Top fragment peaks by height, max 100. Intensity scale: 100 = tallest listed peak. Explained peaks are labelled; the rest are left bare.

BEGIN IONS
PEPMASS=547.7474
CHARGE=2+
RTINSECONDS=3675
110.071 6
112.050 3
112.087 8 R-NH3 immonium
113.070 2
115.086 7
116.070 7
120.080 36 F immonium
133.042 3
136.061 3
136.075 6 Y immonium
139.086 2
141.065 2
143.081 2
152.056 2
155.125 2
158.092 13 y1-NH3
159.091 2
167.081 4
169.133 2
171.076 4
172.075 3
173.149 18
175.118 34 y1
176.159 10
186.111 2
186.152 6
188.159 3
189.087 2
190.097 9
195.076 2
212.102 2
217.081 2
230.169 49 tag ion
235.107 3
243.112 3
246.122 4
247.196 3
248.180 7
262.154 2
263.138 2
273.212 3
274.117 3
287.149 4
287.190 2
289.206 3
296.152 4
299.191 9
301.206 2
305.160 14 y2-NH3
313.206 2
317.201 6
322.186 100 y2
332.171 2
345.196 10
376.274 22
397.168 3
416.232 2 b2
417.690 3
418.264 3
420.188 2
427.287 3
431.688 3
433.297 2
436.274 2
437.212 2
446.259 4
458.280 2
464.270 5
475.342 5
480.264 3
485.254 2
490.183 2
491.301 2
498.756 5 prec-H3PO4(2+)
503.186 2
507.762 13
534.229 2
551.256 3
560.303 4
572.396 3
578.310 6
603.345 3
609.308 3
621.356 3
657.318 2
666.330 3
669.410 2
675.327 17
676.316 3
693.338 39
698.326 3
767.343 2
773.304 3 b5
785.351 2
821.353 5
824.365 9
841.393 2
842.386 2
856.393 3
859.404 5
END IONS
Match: [+229.1629]-EGY[+79.9663]GGFR 0.85
Modified residues: a TMT 6/10/11-plex tag on the N-terminus and phosphorylation on Y3
Molecular formula: C43[13C]4H69N11[15N]O16P
Calculated monoisotopic mass: 1093.4797 Da
Matched intensity: 41%
Backbone bonds with an ion: 3 of 6
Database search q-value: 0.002
Protein: Nucleolar RNA helicase 2 (DDX21, Q9NR30)
Location: 719-725
Observed mass: 1093.480 Da

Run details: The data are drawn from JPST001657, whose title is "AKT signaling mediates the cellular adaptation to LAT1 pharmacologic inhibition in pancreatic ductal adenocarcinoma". The sample is from Homo sapiens. The digestion used trypsin. The experiment used Q Exactive as its mass spectrometer.